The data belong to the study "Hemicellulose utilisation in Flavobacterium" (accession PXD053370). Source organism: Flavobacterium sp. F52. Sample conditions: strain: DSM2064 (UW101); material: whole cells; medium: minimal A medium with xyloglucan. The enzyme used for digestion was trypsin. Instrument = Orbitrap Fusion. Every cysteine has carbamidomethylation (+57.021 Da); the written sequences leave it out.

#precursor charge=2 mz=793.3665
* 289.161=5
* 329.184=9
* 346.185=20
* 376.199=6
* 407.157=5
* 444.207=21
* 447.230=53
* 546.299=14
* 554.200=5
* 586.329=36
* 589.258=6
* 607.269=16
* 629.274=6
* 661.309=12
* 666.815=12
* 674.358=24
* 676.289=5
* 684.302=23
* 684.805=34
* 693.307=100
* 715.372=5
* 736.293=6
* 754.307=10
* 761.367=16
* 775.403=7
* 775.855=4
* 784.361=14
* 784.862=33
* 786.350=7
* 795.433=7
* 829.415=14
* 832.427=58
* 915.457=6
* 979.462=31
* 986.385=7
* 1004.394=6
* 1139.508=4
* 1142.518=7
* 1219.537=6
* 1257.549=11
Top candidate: TVQDYM(ox)GTQVTGGGR (prob. 70%); alternatively TVQDYM(ox)GTQVTGNR (prob. 20%)
Measured neutral mass: 1584.718 Da
Annotated peaks, taking the likeliest candidate:
- 289.161: y3
- 329.184: b3
- 346.185: y4
- 407.157: internal QDY
- 444.207: b4
- 447.230: y5
- 546.299: y6
- 589.258: b5-18
- 607.269: b5
- 629.274: y12(2+)
- 661.309: y13-64(2+)
- 674.358: y7
- 684.302: y13-18(2+)
- 684.805: y13-17(2+)
- 693.307: y13(2+)
- 736.293: b6-18
- 754.307: b6
- 761.367: prec-64(2+)
- 775.403: y8
- 784.361: prec-18(2+)
- 784.862: prec-17(2+)
- 832.427: y9
- 915.457: y10-64
- 979.462: y10
- 1139.508: b10
- 1142.518: y11
- 1257.549: y12